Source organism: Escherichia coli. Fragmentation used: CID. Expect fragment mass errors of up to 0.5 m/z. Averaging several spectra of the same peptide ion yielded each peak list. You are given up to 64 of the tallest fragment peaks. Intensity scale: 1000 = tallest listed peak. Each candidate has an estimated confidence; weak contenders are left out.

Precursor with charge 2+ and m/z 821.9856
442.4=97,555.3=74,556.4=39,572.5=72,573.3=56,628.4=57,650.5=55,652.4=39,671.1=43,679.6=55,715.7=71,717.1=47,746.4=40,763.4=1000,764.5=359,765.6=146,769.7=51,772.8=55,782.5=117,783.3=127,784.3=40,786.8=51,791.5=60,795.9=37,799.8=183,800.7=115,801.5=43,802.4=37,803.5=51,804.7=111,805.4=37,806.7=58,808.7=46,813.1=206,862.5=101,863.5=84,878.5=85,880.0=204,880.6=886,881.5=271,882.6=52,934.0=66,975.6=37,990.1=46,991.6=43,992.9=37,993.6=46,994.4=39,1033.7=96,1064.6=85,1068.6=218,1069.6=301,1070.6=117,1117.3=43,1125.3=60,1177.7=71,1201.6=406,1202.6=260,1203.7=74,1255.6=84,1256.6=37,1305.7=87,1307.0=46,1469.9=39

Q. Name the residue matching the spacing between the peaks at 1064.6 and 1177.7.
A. The residue mass of leucine or isoleucine (L/I) is 113.1, which matches the gap of 113.1.

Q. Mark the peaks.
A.
m/z 442.4: b4
m/z 650.5: y5
m/z 652.4: b6
m/z 679.6: y11^2+
m/z 746.4: y6-NH3
m/z 763.4: y6
m/z 764.5: y6 13C
m/z 813.1: parent-H2O^2+
m/z 862.5: b8-H2O
m/z 878.5: y7
m/z 880.6: b8
m/z 881.5: b8 13C
m/z 975.6: b9-H2O
m/z 991.6: y8
m/z 993.6: b9
m/z 1064.6: b10
m/z 1177.7: b11
m/z 1201.6: y10
m/z 1202.6: y10 13C
m/z 1305.7: b12

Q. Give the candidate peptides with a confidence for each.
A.
* LTARPILDIALQYR: 0.99

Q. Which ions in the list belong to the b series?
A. b4, b6, b8, b9, b10, b11 and b12.

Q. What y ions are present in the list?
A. y5, y6, y7, y8, y10 and y11.

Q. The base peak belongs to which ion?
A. The ion observed at m/z 763.4 is y6. It represents the last 6 residues (IALQYR), charge 1+.